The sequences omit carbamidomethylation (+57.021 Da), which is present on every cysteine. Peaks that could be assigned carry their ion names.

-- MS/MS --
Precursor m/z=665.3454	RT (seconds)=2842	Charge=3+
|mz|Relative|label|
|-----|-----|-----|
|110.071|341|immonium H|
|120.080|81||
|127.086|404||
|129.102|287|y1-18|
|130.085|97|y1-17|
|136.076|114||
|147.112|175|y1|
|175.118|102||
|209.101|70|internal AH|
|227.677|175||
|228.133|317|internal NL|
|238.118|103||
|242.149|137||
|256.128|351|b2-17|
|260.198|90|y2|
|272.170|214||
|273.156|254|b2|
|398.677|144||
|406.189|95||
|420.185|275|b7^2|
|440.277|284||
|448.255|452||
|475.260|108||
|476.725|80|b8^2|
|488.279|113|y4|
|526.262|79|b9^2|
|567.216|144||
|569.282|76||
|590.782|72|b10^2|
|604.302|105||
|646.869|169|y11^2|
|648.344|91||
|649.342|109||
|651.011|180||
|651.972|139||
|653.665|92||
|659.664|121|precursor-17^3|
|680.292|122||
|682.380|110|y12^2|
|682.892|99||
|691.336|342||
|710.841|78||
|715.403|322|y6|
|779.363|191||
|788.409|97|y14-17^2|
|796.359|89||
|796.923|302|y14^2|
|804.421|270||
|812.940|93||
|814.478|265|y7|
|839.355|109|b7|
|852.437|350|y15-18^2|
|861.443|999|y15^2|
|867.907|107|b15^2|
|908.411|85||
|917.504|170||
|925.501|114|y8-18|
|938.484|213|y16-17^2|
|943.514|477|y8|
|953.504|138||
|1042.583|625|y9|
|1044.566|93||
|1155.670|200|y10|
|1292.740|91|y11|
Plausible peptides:
  TK(carb)ENDAHLVEVNLNNIK, 90%
Modified residues: carbamylation on K2
Chemical formula: C84H140N26O30
Monoisotopic mass: 1993.0229 Da
Matched intensity: 59%
Bond coverage: 12 of 16
Source protein: Tropomodulin-3 (TMOD3, Q9NYL9)
Residues: 193-209
Protein's organism: Homo sapiens
Observed mass: 1993.014 Da

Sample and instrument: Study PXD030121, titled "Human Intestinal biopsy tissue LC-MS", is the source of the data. Taxon: Homo sapiens. Proteomic analysis of colon biopsy tissue from ulcerative colitis patients, comparing responders and non-responders to infliximab, and severe versus mild disease without infliximab history. The aim is to identify candidate drug targets and predictors of non-response to infliximab. Sample conditions: material: colon biopsy tissue; clinical group: severe ulcerative colitis; treatment: none (no infliximab history). The proteins underwent trypsin digestion. Spectra were recorded on Orbitrap Exploris 480 using HCD fragmentation.